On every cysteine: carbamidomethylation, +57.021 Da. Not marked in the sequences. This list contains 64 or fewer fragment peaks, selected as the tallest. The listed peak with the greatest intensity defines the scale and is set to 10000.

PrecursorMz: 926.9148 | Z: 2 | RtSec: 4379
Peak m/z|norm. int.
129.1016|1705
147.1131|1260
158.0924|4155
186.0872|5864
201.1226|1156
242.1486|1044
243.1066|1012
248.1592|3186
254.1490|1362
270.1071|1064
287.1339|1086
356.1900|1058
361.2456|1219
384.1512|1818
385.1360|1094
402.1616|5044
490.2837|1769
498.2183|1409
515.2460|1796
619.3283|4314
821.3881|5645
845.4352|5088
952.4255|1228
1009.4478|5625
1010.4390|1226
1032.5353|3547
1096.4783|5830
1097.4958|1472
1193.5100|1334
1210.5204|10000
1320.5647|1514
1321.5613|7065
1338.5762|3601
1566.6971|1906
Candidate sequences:
#1 NATDLQNSGMSDEELTK, probability 0.99
Modifications: none
Molecular formula: C73H121N21O33S
Theoretical neutral mass: 1851.8156 Da
Precursor error: -0.3 ppm
Share of listed intensity explained: 86%
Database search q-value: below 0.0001
Marked peaks: 129.1016: y1-H2O; 147.1131: y1; 158.0924: a2; 186.0872: b2; 242.1486: int LQ; 243.1066: int QN; 248.1592: y2; 270.1071: b3-NH3; 287.1339: b3; 356.1900: int LQN; 361.2456: y3; 384.1512: b4-H2O; 385.1360: b4-NH3; 402.1616: b4; 490.2837: y4; 498.2183: b5-NH3; 515.2460: b5; 619.3283: y5; 821.3881: y7; 952.4255: y8; 1009.4478: y9; 1096.4783: y10; 1193.5100: y11-NH3; 1210.5204: y11; 1320.5647: y12-H2O; 1321.5613: y12-NH3; 1338.5762: y12; 1566.6971: y14

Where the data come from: Organisms in this study: Macaca mulatta and Rattus norvegicus. Heat-stable (boiled, high salt, beta-mercaptoethanol) brain lysate; DTT or TCEP reduction, iodoacetamide alkylation, trypsin digestion, C18 desalting; total or TiO2-enriched phosphopeptides; nanoAcquity C18 140 min gradient, Q Exactive Plus, top-20 DDA HCD. The sample: material: dorsolateral prefrontal cortex; time: 19.5 years of age; age group: aged, low tau phosphorylation; extract: heat-stable fraction, total lysate (unenriched). Proteins were proteolysed with trypsin.